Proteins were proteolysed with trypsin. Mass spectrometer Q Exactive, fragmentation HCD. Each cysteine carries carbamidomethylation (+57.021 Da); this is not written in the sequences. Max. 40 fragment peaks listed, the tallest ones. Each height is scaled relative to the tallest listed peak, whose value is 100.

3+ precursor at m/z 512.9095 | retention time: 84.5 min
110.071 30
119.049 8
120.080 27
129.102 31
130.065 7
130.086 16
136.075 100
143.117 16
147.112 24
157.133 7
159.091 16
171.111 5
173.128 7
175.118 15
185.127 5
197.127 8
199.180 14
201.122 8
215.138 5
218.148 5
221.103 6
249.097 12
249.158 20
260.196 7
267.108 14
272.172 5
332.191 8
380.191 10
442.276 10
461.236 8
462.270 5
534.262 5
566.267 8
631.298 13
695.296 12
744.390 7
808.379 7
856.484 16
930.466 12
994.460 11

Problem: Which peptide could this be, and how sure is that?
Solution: YLEHWLSM[Oxidation]EGQK
Est. probability: 99%

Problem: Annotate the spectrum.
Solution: 110.071 is immonium H, 129.102 is y1-H2O, 130.086 is y1-NH3, 136.075 is immonium Y, 147.112 is y1, 159.091 is immonium W, 173.128 is int. LS-CO, 201.122 is int. LS, 249.097 is int. EH-H2O, 249.158 is a2, 267.108 is int. EH, 332.191 is y3, 380.191 is int. LEH, 461.236 is y4, 534.262 is y9-CH4SO²⁺, 566.267 is y9²⁺, 631.298 is y6-CH4SO, 695.296 is y6, 744.390 is y7-CH4SO, 808.379 is y7, 930.466 is y8-CH4SO, 994.460 is y8

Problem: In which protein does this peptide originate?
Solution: Phosphoenolpyruvate carboxykinase [GTP], mitochondrial (Pck2, Q8BH04), residues 511 to 522.

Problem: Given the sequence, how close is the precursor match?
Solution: Calculated m/z: 512.9099; error: -0.8 ppm.

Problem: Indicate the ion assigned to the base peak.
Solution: Ion immonium Y is the peak at m/z 136.075: the immonium ion of tyrosine.

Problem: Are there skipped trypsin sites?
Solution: None.